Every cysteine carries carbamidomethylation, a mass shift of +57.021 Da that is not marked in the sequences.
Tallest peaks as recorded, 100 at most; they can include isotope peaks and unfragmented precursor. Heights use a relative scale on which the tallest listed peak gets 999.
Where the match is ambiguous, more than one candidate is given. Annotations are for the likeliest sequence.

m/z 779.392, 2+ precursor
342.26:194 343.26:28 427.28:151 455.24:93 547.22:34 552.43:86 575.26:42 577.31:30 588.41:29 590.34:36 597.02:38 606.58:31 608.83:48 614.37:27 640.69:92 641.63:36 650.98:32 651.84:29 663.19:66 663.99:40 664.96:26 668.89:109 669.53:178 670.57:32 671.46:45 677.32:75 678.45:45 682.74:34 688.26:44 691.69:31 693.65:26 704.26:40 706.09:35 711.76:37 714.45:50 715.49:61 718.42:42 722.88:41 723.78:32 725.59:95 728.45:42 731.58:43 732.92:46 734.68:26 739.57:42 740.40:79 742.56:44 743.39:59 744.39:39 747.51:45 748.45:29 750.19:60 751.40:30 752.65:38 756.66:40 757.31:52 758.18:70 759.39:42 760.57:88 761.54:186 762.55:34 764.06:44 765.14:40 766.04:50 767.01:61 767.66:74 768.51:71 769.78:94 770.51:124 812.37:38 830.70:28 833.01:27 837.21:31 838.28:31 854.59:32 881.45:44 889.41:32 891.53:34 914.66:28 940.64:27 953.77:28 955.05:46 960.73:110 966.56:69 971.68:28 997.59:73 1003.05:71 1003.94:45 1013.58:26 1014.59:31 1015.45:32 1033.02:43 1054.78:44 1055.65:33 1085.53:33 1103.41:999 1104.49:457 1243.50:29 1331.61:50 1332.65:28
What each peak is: b_3 = 342.26, a_4 = 427.28, b_4 = 455.24, b_5 = 552.43, y_5 = 590.34, y_6 = 677.32, prec-H2O++ = 770.51, b_8 = 881.45, y_8 = 891.53, y_10-H2O = 1085.53, y_10 = 1103.41, y_10 M+1 = 1104.49, y_12 = 1331.61, y_12 M+1 = 1332.65
Ranked matches:
#1 LLDIPDTLSDGENR (99%)
Mods: none
Elemental formula: C65H108N18O26
Calculated mass: 1556.7682 Da
Explained intensity: 37%
Protein's organism: Ceratopteris richardii

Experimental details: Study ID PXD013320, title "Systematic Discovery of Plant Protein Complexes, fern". organism=Ceratopteris richardii. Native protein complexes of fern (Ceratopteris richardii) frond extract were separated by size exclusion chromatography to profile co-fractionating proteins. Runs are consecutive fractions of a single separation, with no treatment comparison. Sample details: run type: fraction series; material: frond extract; extract: native extract, size exclusion chromatography. Protease: trypsin. MS/MS acquired on Orbitrap Fusion. Low-resolution MS/MS; allow 0.5 m/z on fragment masses.